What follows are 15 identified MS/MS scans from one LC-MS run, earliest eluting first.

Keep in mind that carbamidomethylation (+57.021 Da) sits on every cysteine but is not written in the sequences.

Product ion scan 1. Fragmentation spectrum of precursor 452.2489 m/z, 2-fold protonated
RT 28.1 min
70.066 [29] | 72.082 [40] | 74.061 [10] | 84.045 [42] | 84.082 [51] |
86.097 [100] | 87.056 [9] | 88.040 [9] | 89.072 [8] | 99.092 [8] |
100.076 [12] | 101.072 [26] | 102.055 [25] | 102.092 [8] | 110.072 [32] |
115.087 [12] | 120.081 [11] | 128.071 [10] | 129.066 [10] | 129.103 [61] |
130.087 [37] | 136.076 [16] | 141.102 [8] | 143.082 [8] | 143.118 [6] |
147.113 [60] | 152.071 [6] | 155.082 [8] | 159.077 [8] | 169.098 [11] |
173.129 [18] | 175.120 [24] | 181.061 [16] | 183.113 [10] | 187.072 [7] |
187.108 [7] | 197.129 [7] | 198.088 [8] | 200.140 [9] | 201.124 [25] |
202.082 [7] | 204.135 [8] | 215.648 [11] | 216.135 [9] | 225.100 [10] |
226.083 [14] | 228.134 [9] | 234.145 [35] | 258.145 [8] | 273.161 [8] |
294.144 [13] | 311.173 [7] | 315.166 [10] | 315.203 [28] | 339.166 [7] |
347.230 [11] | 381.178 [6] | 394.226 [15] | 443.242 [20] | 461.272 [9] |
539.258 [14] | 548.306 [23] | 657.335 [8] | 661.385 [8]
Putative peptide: QNLSNLSK
Reliability: confident
Modifications: none
Theoretical neutral mass: 902.4821 Da
Precursor neutral mass: 902.483 Da
Peak assignments: 86.097 imm(L/I); 129.103 y1-H2O; 147.113 y1; 84.082 imm(K-NH3); 84.045 imm(Q-NH3); 130.087 y1-NH3; 234.145 y2; 101.072 a1; 548.306 y5; 443.242 prec-H2O++; 226.083 b2-NH3; 539.258 b5-H2O; 347.230 y3; 315.166 int NLS; 225.100 b2-H2O; 87.056 imm(N); 461.272 y4; 216.135 y2-H2O; 661.385 y6; 339.166 b3-NH3

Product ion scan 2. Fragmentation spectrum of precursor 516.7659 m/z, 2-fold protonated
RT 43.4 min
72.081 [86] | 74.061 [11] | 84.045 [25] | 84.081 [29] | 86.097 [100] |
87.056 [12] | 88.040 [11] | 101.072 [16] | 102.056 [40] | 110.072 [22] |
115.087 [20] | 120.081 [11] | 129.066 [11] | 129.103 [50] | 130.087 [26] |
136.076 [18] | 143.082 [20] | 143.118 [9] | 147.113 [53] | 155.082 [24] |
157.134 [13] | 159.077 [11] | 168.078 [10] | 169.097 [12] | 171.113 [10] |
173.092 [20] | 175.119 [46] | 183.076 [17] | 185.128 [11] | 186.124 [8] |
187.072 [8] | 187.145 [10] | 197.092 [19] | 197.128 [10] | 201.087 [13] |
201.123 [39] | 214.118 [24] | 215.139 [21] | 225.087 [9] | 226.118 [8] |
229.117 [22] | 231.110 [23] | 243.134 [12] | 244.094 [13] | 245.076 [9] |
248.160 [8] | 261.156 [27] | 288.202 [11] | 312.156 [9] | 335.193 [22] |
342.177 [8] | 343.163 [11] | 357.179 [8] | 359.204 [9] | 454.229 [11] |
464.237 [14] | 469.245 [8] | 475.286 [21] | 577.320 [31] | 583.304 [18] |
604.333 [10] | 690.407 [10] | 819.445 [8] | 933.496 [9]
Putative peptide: EAEDITINK
Reliability: confident
Modifications: none
Theoretical neutral mass: 1031.5135 Da
Precursor neutral mass: 1031.517 Da
Peak assignments: 86.097 imm(L/I); 147.113 y1; 129.103 y1-H2O; 102.056 a1; 84.081 imm(K-NH3); 261.156 y2; 130.087 y1-NH3; 84.045 imm(E-H2O); 475.286 y4; 173.092 a2; 183.076 b2-H2O; 201.087 b2; 87.056 imm(N); 74.061 imm(T); 88.040 imm(D)

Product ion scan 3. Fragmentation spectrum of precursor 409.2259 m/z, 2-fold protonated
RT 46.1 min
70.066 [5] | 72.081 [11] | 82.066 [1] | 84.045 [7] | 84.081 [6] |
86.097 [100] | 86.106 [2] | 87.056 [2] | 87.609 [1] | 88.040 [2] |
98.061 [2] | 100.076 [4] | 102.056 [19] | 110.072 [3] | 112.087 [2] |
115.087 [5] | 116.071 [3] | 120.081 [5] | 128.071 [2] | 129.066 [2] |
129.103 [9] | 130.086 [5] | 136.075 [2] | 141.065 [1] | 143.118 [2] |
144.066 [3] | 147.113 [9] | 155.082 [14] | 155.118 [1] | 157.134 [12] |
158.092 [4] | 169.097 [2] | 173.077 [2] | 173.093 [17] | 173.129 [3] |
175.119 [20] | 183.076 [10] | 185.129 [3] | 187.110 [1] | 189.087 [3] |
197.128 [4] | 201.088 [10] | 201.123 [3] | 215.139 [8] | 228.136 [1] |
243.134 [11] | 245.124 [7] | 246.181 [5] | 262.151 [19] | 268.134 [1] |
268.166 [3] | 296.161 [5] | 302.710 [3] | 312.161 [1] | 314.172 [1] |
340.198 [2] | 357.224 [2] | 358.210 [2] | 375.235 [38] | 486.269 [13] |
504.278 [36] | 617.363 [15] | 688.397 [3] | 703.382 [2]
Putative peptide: EALELSR
Reliability: confident
Modifications: none
Theoretical neutral mass: 816.4341 Da
Precursor neutral mass: 816.437 Da
Peak assignments: 86.097 imm(L/I); 375.235 y3; 504.278 y4; 175.119 y1; 262.151 y2; 102.056 a1; 173.093 a2; 617.363 y5; 486.269 y4-H2O; 157.134 int AL-CO; 243.134 int LE; 183.076 b2-H2O; 201.088 b2; 215.139 int LE-CO; 84.045 imm(E-H2O); 245.124 y2-NH3; 296.161 b3-H2O; 158.092 y1-NH3; 688.397 y6; 201.123 int LS; 173.129 int LS-CO; 185.129 int AL; 357.224 y3-H2O; 112.087 imm(R-NH3); 358.210 y3-NH3; 314.172 b3

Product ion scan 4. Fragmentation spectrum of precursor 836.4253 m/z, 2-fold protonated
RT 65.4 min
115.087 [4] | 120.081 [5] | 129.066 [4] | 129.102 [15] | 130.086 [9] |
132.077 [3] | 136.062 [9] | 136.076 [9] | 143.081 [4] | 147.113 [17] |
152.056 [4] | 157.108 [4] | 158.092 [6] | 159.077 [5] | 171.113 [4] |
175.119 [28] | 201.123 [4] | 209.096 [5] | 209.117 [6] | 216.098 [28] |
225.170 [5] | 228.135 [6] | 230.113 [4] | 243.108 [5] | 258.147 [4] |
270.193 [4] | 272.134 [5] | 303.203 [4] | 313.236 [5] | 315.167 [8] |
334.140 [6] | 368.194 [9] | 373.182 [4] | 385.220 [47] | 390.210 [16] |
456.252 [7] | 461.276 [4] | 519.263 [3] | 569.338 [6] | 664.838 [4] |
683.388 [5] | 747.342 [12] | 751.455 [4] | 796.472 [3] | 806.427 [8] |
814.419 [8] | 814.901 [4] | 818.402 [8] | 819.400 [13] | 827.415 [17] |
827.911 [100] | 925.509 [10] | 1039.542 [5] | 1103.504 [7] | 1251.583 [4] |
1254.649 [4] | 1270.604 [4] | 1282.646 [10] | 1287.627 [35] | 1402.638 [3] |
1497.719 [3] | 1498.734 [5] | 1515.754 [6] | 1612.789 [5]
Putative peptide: RLDAINLENNETNR
Reliability: confident
Modifications: none
Theoretical neutral mass: 1670.8336 Da
Precursor neutral mass: 1670.836 Da
Peak assignments: 827.911 prec-NH3++; 385.220 b3; 1287.627 y11; 175.119 y1; 216.098 int TN; 827.415 prec-H2O++; 390.210 y3; 747.342 y6; 925.509 b8; 1282.646 b11; 368.194 b3-NH3; 1103.504 y9; 456.252 b4; 158.092 y1-NH3; 228.135 int IN; 569.338 b5; 1515.754 y13; 1498.734 y13-NH3; 1039.542 b9; 272.134 y2-NH3; 683.388 b6; 157.108 y1-H2O; 270.193 b2; 1270.604 y11-NH3; 373.182 y3-NH3; 1254.649 a11; 1497.719 b13; 1402.638 y12; 796.472 b7

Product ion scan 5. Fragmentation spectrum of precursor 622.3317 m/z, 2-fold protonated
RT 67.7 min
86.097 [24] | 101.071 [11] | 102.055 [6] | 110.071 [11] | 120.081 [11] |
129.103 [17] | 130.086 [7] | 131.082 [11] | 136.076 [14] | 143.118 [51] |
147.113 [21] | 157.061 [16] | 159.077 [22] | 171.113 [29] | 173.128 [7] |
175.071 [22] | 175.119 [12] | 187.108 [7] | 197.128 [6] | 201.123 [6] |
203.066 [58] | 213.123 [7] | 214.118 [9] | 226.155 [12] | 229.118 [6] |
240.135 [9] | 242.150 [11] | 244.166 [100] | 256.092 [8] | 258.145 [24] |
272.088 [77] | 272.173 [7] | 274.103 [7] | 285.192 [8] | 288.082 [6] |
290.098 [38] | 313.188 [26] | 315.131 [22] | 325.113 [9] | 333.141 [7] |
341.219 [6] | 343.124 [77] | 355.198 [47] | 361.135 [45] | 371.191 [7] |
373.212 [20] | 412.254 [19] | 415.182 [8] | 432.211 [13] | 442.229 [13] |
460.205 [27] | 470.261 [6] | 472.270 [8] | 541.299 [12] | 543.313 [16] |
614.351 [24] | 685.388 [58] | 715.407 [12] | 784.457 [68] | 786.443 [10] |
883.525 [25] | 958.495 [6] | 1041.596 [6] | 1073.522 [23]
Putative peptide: SDSAVVAAAVEPK
Reliability: confident
Modifications: none
Theoretical neutral mass: 1242.6456 Da
Precursor neutral mass: 1242.649 Da
Peak assignments: 244.166 y2; 272.088 b3-H2O; 343.124 b4-H2O; 784.457 y8; 203.066 b2; 685.388 y7; 143.118 int AV-CO; 355.198 y3-H2O; 361.135 b4; 290.098 b3; 171.113 int AV; 460.205 b5; 313.188 int VAAA; 883.525 y9; 258.145 int SAV; 614.351 y6; 159.077 int SA; 175.071 a2; 147.113 y1; 373.212 y3; 129.103 y1-H2O; 543.313 y5; 432.211 a5; 226.155 y2-H2O; 242.150 int VAA; 131.082 int SA-CO; 240.135 int SAV-H2O; 214.118 int AAA; 256.092 int DSA-H2O; 130.086 y1-NH3; 371.191 int AAVE; 333.141 a4; 274.103 int DSA; 201.123 int VE-CO; 229.118 int VE; 341.219 int AVVA; 102.055 imm(E); 1041.596 y11

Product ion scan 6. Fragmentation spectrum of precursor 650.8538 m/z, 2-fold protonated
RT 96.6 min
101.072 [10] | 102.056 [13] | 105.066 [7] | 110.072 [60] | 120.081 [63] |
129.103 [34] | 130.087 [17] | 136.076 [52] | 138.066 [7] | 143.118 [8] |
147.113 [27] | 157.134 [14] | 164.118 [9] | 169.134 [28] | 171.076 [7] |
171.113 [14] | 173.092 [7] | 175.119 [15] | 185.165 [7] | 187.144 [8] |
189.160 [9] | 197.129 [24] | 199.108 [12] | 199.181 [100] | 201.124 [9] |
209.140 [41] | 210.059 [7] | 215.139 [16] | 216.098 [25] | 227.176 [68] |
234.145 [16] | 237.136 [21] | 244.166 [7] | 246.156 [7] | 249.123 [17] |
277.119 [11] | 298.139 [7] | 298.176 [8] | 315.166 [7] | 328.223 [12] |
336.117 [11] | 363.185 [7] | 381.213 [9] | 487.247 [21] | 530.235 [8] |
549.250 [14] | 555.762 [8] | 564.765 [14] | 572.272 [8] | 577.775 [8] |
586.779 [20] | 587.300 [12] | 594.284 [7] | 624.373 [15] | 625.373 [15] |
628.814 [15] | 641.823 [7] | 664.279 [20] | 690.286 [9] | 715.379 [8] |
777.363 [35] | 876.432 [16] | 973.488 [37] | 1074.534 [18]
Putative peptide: LITPVLDADESK
Reliability: confident
Modifications: none
Theoretical neutral mass: 1299.6922 Da
Precursor neutral mass: 1299.693 Da
Peak assignments: 199.181 a2; 227.176 b2; 973.488 y9; 777.363 y7; 129.103 y1-H2O; 147.113 y1; 487.247 y9++; 664.279 y6; 1074.534 y10; 130.087 y1-NH3; 234.145 y2; 876.432 y8; 549.250 y5; 102.056 imm(E); 328.223 b3; 298.176 int TPV; 363.185 y3

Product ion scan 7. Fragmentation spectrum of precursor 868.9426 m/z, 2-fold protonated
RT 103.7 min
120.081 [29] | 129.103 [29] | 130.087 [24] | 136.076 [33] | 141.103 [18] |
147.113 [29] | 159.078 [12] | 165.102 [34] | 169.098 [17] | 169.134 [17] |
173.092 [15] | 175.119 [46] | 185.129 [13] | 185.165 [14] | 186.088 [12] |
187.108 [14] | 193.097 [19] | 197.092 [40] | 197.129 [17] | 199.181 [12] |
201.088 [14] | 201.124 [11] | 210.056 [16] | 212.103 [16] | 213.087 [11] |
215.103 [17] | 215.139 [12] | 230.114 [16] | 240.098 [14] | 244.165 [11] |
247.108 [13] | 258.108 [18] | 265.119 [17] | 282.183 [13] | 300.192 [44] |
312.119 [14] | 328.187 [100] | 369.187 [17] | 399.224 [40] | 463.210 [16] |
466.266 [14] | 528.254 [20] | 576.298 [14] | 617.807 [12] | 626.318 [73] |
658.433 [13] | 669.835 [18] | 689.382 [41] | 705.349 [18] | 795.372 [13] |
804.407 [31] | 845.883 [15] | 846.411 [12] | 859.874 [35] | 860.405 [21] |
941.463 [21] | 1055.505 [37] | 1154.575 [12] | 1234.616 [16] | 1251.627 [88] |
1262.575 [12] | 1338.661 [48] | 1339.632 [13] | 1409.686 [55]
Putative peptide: [+42.0106]-TAIASPVNHDIICQR
Reliability: confident
Modifications: acetylation on the N-terminus
Theoretical neutral mass: 1735.8676 Da
Precursor neutral mass: 1735.871 Da
Peak assignments: 328.187 b3; 1251.627 y10; 626.318 y10++; 1409.686 y12; 1338.661 y11; 175.119 y1; 300.192 a3; 689.382 y5; 399.224 b4; 197.092 b2-H2O; 1055.505 y8; 804.407 y6; 941.463 y7; 528.254 y8++; 669.835 y11++; 705.349 y12++; 169.134 int PV-CO; 215.103 b2; 197.129 int PV; 463.210 y3; 576.298 y4; 187.108 a2; 185.129 int AI; 1154.575 y9; 617.807 y10-NH3++; 159.078 int AS

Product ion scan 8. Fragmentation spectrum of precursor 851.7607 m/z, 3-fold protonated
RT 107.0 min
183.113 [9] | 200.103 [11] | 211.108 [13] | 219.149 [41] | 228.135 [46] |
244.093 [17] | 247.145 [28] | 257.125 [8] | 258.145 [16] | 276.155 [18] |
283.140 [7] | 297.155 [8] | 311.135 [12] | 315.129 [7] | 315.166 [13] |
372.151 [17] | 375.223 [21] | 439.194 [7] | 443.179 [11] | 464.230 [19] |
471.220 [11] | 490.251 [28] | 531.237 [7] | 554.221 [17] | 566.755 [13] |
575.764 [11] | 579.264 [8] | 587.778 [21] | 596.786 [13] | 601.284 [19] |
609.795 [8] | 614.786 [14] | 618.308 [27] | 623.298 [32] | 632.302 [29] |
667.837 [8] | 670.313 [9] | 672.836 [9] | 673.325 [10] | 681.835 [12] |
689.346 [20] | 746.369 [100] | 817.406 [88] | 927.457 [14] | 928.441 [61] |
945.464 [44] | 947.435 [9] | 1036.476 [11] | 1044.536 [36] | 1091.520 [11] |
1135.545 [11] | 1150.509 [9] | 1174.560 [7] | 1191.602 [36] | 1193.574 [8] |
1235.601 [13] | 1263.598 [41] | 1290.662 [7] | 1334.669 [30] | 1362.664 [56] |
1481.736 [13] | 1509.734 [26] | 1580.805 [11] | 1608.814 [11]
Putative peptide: LNSFTERDQTAVFVQAGAQDVEK
Reliability: confident
Modifications: none
Theoretical neutral mass: 2552.2507 Da
Precursor neutral mass: 2552.260 Da
Peak assignments: 746.369 y7; 817.406 y8; 928.441 y9-NH3; 1362.664 b12; 228.135 b2; 945.464 y9; 1263.598 b11; 219.149 int VF-CO; 1191.602 y11; 1044.536 y10; 623.298 b11-H2O++; 1334.669 a12; 632.302 b11++; 247.145 int VF; 490.251 y4; 618.308 y5; 1509.734 b13; 375.223 y3; 587.778 b10-H2O++; 689.346 y6; 464.230 y9-H2O++; 601.284 y5-NH3; 276.155 y2; 372.151 int GAQD; 244.093 int DQ; 258.145 y2-H2O; 927.457 y9-H2O; 211.108 b2-NH3; 1235.601 a11; 596.786 b10++; 1481.736 a13; 315.166 b3; 681.835 b12++; 1091.520 b9; 200.103 int QA; 1580.805 a14; 1608.814 b14; 673.325 b12-NH3++; 672.836 b12-H2O++; 257.125 int QAG; 297.155 b3-H2O; 315.129 int AQD; 1290.662 y12

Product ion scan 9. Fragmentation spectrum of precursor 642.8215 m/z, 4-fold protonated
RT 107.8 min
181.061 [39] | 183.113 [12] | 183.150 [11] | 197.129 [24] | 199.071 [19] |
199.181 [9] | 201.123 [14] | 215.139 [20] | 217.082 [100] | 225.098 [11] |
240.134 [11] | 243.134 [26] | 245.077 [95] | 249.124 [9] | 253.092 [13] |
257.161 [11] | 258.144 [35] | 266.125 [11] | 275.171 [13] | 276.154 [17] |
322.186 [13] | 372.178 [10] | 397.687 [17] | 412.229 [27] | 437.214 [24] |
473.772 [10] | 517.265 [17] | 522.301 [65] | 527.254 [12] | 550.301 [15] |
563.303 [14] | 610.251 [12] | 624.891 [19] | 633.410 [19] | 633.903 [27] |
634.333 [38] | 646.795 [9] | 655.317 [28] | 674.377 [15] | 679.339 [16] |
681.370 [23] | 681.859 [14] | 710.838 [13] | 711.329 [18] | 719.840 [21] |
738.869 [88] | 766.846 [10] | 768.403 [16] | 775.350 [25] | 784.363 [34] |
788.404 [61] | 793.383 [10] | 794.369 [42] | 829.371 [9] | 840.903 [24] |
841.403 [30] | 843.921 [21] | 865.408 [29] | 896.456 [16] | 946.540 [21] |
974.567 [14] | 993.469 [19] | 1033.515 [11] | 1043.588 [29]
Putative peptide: LAHDLEDAQVDADRANSIASSLEK
Reliability: probable
Modifications: none
Theoretical neutral mass: 2567.2463 Da
Precursor neutral mass: 2567.257 Da
Peak assignments: 738.869 y14++; 522.301 a5; 788.404 y15++; 794.369 b7; 634.333 y6; 258.144 y2-H2O; 865.408 b8; 437.214 b4; 843.921 y16-NH3++; 993.469 b9; 276.154 y2; 397.687 b7++; 679.339 b6; 550.301 b5; 563.303 y5; 322.186 b3; 766.846 b14-NH3++

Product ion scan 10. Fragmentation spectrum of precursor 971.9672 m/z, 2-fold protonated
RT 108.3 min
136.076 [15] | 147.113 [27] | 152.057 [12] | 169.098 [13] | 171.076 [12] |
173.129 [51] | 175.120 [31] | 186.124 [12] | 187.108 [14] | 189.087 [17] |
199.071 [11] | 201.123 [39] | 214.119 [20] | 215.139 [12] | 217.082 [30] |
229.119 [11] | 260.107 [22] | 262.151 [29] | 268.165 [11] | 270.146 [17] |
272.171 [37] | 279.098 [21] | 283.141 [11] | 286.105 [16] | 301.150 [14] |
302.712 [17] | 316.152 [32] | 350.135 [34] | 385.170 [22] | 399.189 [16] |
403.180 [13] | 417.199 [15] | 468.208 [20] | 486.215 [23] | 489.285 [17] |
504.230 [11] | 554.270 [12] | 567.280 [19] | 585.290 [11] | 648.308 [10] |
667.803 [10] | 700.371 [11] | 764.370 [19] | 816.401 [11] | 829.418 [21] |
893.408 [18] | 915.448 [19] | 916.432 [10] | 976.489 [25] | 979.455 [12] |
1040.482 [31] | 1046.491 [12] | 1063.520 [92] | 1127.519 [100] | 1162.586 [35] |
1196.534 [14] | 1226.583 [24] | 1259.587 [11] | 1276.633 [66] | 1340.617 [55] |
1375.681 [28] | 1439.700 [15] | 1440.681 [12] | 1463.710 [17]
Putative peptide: SLDTSVNVSFEQM[+15.9949]NLSR
Reliability: confident
Modifications: oxidation on M13
Theoretical neutral mass: 1941.9102 Da
Precursor neutral mass: 1941.920 Da
Peak assignments: 1127.519 y9; 1063.520 y9-CH4SO; 1276.633 y11-CH4SO; 1340.617 y11; 173.129 a2; 201.123 b2; 1162.586 y10-CH4SO; 316.152 b3; 1040.482 y8; 175.120 y1; 262.151 y2; 976.489 y8-CH4SO; 1226.583 y10; 486.215 b5-H2O; 829.418 y7-CH4SO; 764.370 y6; 893.408 y7; 489.285 y4; 399.189 b4-H2O; 1439.700 y12; 417.199 b4; 301.150 int SVN; 403.180 int DTSV; 283.141 int SVN-H2O; 504.230 b5; 700.371 y6-CH4SO; 816.401 b8; 585.290 b6-H2O

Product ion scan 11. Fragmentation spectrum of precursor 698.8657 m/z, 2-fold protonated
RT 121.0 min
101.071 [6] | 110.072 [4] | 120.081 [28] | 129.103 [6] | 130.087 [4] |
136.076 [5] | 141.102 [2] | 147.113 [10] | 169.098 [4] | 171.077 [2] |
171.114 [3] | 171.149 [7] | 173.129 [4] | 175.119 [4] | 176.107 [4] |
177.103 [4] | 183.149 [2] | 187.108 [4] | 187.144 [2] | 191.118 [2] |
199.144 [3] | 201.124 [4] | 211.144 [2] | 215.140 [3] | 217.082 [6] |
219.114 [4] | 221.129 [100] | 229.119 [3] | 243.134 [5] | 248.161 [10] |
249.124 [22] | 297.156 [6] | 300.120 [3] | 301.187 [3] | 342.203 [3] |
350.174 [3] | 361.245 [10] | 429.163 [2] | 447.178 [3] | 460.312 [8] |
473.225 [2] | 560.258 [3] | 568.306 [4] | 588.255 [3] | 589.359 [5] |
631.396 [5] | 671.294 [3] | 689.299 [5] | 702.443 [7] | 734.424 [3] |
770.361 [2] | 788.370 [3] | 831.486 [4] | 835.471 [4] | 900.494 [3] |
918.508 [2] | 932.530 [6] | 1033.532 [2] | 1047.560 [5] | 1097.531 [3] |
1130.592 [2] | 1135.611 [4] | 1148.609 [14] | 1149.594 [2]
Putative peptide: TFTDTELEVLTK
Reliability: confident
Modifications: none
Theoretical neutral mass: 1395.7133 Da
Precursor neutral mass: 1395.717 Da
Peak assignments: 221.129 a2; 120.081 imm(F); 249.124 b2; 1148.609 y10; 147.113 y1; 248.161 y2; 361.245 y3; 460.312 y4; 702.443 y6; 932.530 y8; 129.103 y1-H2O; 217.082 int TD; 243.134 int EL; 1047.560 y9; 589.359 y5; 201.124 int EV-CO; 130.087 y1-NH3; 831.486 y7; 342.203 int LEV; 229.119 int EV; 350.174 b3; 215.140 int LT; 473.225 int TELE; 187.144 int LT-CO; 1130.592 y10-H2O

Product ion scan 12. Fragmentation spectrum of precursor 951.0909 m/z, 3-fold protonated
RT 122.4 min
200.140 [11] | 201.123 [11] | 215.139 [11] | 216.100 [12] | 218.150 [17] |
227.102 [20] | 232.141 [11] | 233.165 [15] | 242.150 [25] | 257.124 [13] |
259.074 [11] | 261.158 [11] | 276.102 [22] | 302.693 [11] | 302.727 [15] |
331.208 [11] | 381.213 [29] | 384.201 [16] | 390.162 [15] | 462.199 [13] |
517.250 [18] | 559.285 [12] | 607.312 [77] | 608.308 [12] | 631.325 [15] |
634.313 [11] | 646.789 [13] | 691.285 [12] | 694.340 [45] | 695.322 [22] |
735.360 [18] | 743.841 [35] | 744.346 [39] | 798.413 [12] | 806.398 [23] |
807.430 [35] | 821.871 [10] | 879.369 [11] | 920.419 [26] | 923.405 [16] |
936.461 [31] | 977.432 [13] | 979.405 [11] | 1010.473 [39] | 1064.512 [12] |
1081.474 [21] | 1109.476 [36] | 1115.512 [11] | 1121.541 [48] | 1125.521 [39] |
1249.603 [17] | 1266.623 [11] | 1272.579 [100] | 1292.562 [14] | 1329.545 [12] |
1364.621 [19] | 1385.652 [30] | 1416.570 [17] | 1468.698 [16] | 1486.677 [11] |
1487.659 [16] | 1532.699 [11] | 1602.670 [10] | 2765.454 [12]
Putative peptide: WEDYREMVYGSADGAGQELSPEYAK
Reliability: confident
Modifications: none
Theoretical neutral mass: 2850.2443 Da
Precursor neutral mass: 2850.251 Da
Peak assignments: 607.312 y5; 1121.541 y10; 694.340 y6; 1109.476 b8; 807.430 y7; 936.461 y8; 381.213 y3; 1081.474 a8; 1364.621 y13; 1249.603 y12; 218.150 y2; 1416.570 b11; 257.124 int AGQ; 1064.512 y9; 1329.545 b10; 216.100 int GSA; 201.123 y2-NH3; 879.369 b6; 200.140 y2-H2O; 1602.670 b13

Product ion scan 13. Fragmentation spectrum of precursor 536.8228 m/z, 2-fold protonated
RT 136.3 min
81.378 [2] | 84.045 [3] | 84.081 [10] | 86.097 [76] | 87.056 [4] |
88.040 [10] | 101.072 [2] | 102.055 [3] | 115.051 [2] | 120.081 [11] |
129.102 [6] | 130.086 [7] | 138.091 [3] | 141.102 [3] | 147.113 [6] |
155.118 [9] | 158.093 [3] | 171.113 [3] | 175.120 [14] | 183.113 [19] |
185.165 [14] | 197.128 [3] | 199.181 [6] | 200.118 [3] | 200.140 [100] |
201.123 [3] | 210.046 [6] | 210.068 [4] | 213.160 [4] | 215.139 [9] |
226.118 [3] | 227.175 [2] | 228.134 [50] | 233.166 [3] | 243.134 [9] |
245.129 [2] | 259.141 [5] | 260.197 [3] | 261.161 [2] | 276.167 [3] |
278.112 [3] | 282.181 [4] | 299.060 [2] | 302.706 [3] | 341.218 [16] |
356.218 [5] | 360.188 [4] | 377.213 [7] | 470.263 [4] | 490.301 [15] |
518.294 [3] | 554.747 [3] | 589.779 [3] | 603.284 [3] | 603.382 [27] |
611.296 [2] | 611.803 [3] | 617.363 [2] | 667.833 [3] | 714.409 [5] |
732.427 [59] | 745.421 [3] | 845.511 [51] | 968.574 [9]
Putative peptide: NLIEILTTR
Reliability: confident
Modifications: none
Theoretical neutral mass: 1071.6288 Da
Precursor neutral mass: 1071.631 Da
Peak assignments: 200.140 a2; 86.097 imm(L/I); 732.427 y6; 845.511 y7; 228.134 b2; 603.382 y5; 341.218 b3; 490.301 y4; 175.120 y1; 215.139 int LT; 243.134 int IE; 377.213 y3; 199.181 int LI-CO; 714.409 y6-H2O; 356.218 int LIE; 259.141 y2-NH3; 360.188 y3-NH3; 87.056 a1; 470.263 b4; 158.093 y1-NH3; 276.167 y2; 102.055 imm(E); 84.045 imm(E-H2O); 197.128 int LT-H2O; 227.175 int LI

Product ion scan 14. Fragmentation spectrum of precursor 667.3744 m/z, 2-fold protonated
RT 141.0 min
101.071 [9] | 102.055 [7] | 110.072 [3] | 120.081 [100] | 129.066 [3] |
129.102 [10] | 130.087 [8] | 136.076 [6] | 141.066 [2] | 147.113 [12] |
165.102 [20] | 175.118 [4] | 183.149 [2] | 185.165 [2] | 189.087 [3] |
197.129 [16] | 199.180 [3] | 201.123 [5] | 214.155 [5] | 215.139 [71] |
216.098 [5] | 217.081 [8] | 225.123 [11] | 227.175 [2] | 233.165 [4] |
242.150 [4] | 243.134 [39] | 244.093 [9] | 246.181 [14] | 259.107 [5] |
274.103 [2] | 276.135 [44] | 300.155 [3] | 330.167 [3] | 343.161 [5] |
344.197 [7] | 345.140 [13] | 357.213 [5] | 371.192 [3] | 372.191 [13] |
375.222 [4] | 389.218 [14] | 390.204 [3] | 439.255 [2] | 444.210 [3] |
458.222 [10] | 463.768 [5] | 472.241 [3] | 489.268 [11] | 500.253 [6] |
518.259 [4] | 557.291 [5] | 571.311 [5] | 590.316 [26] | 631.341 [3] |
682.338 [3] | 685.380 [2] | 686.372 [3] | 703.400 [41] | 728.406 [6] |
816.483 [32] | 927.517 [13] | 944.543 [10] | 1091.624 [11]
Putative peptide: ELFQILTNEVK
Reliability: confident
Modifications: none
Theoretical neutral mass: 1332.7289 Da
Precursor neutral mass: 1332.734 Da
Peak assignments: 120.081 imm(F); 215.139 a2; 276.135 int FQ; 703.400 y6; 243.134 b2; 816.483 y7; 590.316 y5; 389.218 int LFQ; 246.181 y2; 372.191 b3-H2O; 345.140 int TNE; 927.517 y8-NH3; 147.113 y1; 489.268 y4; 1091.624 y9; 225.123 b2-H2O; 129.102 y1-H2O; 944.543 y8; 458.222 int LTNE; 101.071 imm(Q); 244.093 int NE; 130.087 y1-NH3; 102.055 a1; 500.253 b4-H2O; 343.161 int NEV; 216.098 int TN; 214.155 int QI-CO; 357.213 y3-H2O; 463.768 y8-H2O++; 518.259 b4; 375.222 y3; 242.150 int QI; 686.372 y6-NH3; 444.210 int TNEV; 390.204 b3; 199.180 int IL-CO; 472.241 y4-NH3; 631.341 b5; 227.175 int IL; 685.380 y6-H2O

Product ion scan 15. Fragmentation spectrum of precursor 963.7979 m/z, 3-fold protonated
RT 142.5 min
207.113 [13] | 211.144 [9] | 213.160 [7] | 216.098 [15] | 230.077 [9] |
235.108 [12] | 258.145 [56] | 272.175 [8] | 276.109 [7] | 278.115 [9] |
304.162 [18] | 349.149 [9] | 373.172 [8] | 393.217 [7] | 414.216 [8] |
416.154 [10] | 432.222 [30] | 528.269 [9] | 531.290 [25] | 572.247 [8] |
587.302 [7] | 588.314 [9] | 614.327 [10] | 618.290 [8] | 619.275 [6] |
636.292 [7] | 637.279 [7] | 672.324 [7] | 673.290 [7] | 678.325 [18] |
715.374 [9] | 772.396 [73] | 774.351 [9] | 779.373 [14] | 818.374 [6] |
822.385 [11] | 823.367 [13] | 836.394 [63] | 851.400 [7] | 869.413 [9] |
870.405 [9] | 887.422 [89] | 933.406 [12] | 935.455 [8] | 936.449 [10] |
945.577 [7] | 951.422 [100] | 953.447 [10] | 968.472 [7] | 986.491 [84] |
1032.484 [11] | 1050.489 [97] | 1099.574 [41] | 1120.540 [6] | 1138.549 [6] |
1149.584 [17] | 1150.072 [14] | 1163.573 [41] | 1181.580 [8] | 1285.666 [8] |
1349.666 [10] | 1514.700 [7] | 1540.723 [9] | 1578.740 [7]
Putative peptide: SVAYNTGFLTTGVDNWLVDGTM[+15.9949]VQER
Reliability: confident
Modifications: oxidation on M22
Theoretical neutral mass: 2888.3651 Da
Precursor neutral mass: 2888.372 Da
Peak assignments: 951.422 y8; 1050.489 y9; 887.422 y8-CH4SO; 986.491 y9-CH4SO; 772.396 y7-CH4SO; 836.394 y7; 258.145 b3; 1163.573 y10; 1099.574 y10-CH4SO; 432.222 y3; 531.290 y4; 678.325 y5; 304.162 y2; 216.098 int NT; 779.373 y6; 207.113 int AY-CO; 823.367 b8-NH3; 933.406 y8-H2O; 235.108 int AY; 822.385 b8-H2O; 1032.484 y9-H2O; 614.327 y5-CH4SO; 1349.666 y11; 416.154 int DNW; 936.449 b9-NH3; 715.374 y6-CH4SO; 278.115 int YN; 349.149 int AYN; 1540.723 b15; 230.077 int DN; 373.172 int TGVD; 618.290 b6-H2O; 414.216 int NWL; 935.455 b9-H2O; 213.160 int LV; 619.275 b6-NH3; 1138.549 b11-NH3

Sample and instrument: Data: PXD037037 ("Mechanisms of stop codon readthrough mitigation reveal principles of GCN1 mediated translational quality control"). Organisms in this study: Caenorhabditis elegans and Homo sapiens. Proteins were cut into peptides with trypsin. Fragment spectra were generated by HCD and measured on Q Exactive HF.